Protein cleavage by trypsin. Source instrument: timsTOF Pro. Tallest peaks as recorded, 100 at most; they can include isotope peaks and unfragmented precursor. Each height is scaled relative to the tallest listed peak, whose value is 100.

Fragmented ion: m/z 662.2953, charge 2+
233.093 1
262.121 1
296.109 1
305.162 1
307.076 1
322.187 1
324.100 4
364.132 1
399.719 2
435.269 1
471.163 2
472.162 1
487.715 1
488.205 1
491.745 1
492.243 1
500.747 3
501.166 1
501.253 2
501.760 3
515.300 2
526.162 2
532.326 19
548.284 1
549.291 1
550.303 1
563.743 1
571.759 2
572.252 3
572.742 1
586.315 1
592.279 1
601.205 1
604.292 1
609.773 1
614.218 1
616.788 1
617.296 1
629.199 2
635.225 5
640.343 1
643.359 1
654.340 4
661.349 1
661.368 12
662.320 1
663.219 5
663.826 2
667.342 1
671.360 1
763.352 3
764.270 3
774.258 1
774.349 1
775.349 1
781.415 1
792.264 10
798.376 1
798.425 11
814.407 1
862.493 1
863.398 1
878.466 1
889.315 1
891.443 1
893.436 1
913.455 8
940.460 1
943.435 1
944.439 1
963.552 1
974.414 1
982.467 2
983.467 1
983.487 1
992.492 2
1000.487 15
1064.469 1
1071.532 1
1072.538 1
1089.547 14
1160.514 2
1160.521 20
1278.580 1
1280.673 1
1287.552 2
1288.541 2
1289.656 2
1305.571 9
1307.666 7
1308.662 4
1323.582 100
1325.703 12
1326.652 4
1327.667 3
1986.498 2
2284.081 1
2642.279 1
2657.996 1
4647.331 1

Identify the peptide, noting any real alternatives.
YC(cam)SDHEPLFR
Conf.: very strong, 99%

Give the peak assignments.
296.11  a2
305.16  y2-17
322.19  y2
324.10  b2
399.72  y6(2+)
435.27  y3
491.75  y8-18(2+)
492.24  y8-18(2+) isotope
500.75  y8(2+)
501.25  y8(2+) isotope
515.30  y4-17
526.16  b4
532.33  y4
571.76  y9-18(2+)
572.25  y9-17(2+)
643.36  y5-18
764.27  a6
774.26  b6-18
792.26  b6
798.43  y6
889.32  b7
913.46  y7
982.47  y8-18
983.47  y8-18 isotope
1000.49  y8
1160.51  y9
1323.58  p

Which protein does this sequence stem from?
Xaa-Pro dipeptidase (XAT740_LOCUS53555, A0A816DVH0, Adineta ricciae), residues 58 to 67; number of other genes with the same peptide: 9.

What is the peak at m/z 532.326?
m/z 532.326 is due to y4, that is, the last 4 residues (PLFR), charge 1+.

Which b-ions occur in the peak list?
b2, b4, b6 and b7.

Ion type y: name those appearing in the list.
y2, y3, y4, y6, y7, y8 and y9.